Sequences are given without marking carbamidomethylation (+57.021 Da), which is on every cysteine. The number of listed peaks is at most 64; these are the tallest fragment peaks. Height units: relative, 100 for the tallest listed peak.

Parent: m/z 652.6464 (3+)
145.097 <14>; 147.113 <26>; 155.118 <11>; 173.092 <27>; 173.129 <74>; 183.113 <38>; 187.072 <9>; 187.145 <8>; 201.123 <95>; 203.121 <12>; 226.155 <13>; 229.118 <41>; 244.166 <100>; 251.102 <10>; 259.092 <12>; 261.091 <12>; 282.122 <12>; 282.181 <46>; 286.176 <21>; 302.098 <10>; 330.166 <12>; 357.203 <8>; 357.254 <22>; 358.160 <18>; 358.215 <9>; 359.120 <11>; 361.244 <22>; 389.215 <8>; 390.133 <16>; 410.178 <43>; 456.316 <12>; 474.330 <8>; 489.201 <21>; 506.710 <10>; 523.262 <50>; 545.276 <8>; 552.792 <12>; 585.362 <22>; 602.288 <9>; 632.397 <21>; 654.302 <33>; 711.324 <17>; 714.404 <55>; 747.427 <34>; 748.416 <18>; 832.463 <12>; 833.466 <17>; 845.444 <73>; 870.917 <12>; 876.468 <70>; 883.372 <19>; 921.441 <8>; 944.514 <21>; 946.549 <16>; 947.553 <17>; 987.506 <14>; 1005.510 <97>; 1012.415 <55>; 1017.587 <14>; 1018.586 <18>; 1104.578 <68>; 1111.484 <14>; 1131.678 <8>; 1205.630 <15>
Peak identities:
147.113  y1
226.155  y2-H2O
244.166  y2
282.122  b3
302.098  int N(deam)GE
357.254  y3
358.160  int EEV
359.120  int GN(deam)GE
390.133  int MEE
410.178  b4
456.316  y4
489.201  int EVME
506.710  b10²⁺
523.262  b5
585.362  y5
654.302  b6
711.324  b7
714.404  y6
845.444  y7
883.372  b9
944.514  y8
1012.415  b10
1111.484  b11
Possible identities:
1. SGHQIMGN(deam)GEVMEEVLPK [very likely]
PTMs: deamidation on N8 | Precursor error: +2.3 ppm | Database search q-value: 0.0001 | Protein match: Uncharacterized protein (PSYICH_LOCUS1754, A0A9P0CJC7) | Protein positions: 163-180 | Species: Psylliodes chrysocephalus | Order not fixed by the main ion series: S1-H3, N8-G9

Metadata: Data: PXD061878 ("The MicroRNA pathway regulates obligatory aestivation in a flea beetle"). The analysed material came from Psylliodes chrysocephalus. Whole bodies of four females pooled, urea/thiourea extraction, chloroform/methanol precipitation, trypsin digestion in RapiGest, C18 StageTip cleanup; nano-LC reversed phase on Q Exactive HF, data-dependent top-10 HCD, label-free quantification in MaxQuant. The sample: material: whole body, adult females (pool of 4). The peptides result from digestion with trypsin. Fragmentation type: HCD.